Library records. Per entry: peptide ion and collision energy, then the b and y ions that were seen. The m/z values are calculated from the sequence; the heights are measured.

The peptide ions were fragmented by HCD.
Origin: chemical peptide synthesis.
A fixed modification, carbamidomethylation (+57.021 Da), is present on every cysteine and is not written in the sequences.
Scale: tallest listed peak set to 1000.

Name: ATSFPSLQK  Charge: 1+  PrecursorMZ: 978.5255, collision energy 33
<pre>
147.113;20 = y1
173.092;40 = b2
260.124;30 = b3
275.171;130 = y2
388.255;150 = y3
407.193;40 = b4
475.287;60 = y4
504.245;20 = b5
572.340;1000 = y5
591.277;30 = b6
704.361;30 = b7
719.409;150 = y6
806.441;80 = y7
832.420;20 = b8
907.488;20 = y8
</pre>

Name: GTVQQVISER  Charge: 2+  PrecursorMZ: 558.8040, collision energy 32
<pre>
159.076;180 = b2
175.119;260 = y1
258.145;50 = b3
302.177;20 = y5(2+)
304.162;110 = y2
386.203;100 = b4
391.194;930 = y3
430.235;80 = y7(2+)
479.769;30 = y8(2+)
504.278;930 = y4
514.262;60 = b5
603.346;800 = y5
613.330;50 = b6
731.405;1000 = y6
859.463;720 = y7
958.532;140 = y8
</pre>

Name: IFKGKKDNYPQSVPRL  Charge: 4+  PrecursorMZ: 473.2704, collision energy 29
<pre>
193.132;60 = y3(2+)
261.160;40 = b2
288.203;10 = y2
385.256;1000 = y3
397.889;40 = b10(3+)
398.737;20 = y7(2+)
440.575;40 = b11(3+)
469.586;30 = b12(3+)
482.268;20 = y12(3+)
484.324;70 = y4
547.803;110 = b9(2+)
571.356;290 = y5
586.993;10 = b15(3+)
596.330;60 = b10(2+)
660.359;70 = b11(2+)
699.415;20 = y6
703.875;130 = b12(2+)
1094.599;20 = b9
</pre>

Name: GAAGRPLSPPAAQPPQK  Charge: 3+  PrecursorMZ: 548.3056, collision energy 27
<pre>
129.066;50 = b2
200.103;20 = b3
355.701;40 = b8(2+)
404.227;160 = b9(2+)
413.226;20 = b5
418.735;110 = y8(2+)
452.754;70 = b10(2+)
467.261;1000 = y9(2+)
469.277;190 = y4
488.272;40 = b11(2+)
510.777;20 = y10(2+)
523.791;30 = b12(2+)
587.820;20 = b13(2+)
597.336;20 = y5
623.362;40 = b7
668.373;70 = y6
710.394;540 = b8
722.407;110 = y14(2+)
739.410;110 = y7
757.926;300 = y15(2+)
836.462;400 = y8
933.515;40 = y9
975.537;10 = b11
1046.574;20 = b12
</pre>

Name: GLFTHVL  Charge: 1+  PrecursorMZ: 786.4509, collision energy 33
<pre>
171.113;50 = b2
231.170;40 = y2
318.181;140 = b3
368.229;580 = y3
419.229;120 = b4
469.277;210 = y4
556.288;860 = b5
616.345;70 = y5
655.356;1000 = b6
</pre>

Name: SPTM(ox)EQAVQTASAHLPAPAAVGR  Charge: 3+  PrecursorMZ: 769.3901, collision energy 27
<pre>
175.119;20 = y1
185.092;50 = b2
286.140;20 = b3
433.175;40 = b4
494.788;60 = y10(2+)
562.218;50 = b5
570.336;40 = y6
573.823;40 = y12(2+)
609.341;10 = y13(2+)
659.865;20 = y14(2+)
690.276;30 = b6
723.894;100 = y15(2+)
728.330;340 = b14(2+)
738.426;1000 = y8
761.313;20 = b7
773.428;100 = y16(2+)
784.872;350 = b15(2+)
808.947;170 = y17(2+)
851.510;130 = y9
860.382;50 = b8
872.976;110 = y18(2+)
937.498;250 = y19(2+)
988.569;50 = y10
1011.015;80 = y20(2+)
1061.539;130 = y21(2+)
1146.638;20 = y12
</pre>

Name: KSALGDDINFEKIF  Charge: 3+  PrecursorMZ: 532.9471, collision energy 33
<pre>
166.086;640 = y1
216.134;20 = b2
229.142;10 = b5(2+)
279.170;60 = y2
287.171;30 = b3
342.192;60 = y5(2+)
399.213;20 = y6(2+)
400.255;120 = b4
407.265;140 = y3
457.277;50 = b5
536.308;140 = y4
572.304;120 = b6
683.376;140 = y5
687.331;1000 = b7
716.378;60 = b13(2+)
797.419;130 = y6
800.415;160 = b8
914.458;80 = b9
1061.526;20 = b10
1190.569;40 = b11
</pre>

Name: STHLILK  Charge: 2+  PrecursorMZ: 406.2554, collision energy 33
<pre>
147.113;910 = y1
189.087;100 = b2
260.197;460 = y2
312.216;620 = y5(2+)
326.146;930 = b3
362.739;180 = y6(2+)
373.281;220 = y3
439.230;1000 = b4
486.365;300 = y4
552.314;310 = b5
623.424;310 = y5
665.398;20 = b6
724.472;30 = y6
</pre>

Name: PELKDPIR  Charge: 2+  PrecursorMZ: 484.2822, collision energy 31
<pre>
175.119;180 = y1
227.103;550 = b2
314.692;90 = y5(2+)
340.187;110 = b3
371.235;50 = y6(2+)
385.256;1000 = y3
435.756;70 = y7(2+)
500.283;230 = y4
583.309;130 = b5
628.378;430 = y5
741.462;560 = y6
870.504;270 = y7
</pre>

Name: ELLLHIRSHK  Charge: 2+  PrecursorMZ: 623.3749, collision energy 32
<pre>
147.113;1000 = y1
243.134;667 = b2
356.218;348 = b3
389.228;273 = y6(2+)
445.770;318 = y7(2+)
502.312;333 = y8(2+)
527.305;288 = y4
550.322;197 = b9(2+)
640.389;364 = y5
777.448;985 = y6
890.532;515 = y7
1003.616;136 = y8
1099.637;182 = b9
</pre>

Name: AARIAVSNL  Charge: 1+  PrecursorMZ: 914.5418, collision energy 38
<pre>
143.081;419 = b2
299.183;1000 = b3
412.267;140 = b4
483.304;256 = b5
582.372;116 = b6
669.404;163 = b7
783.447;209 = b8
</pre>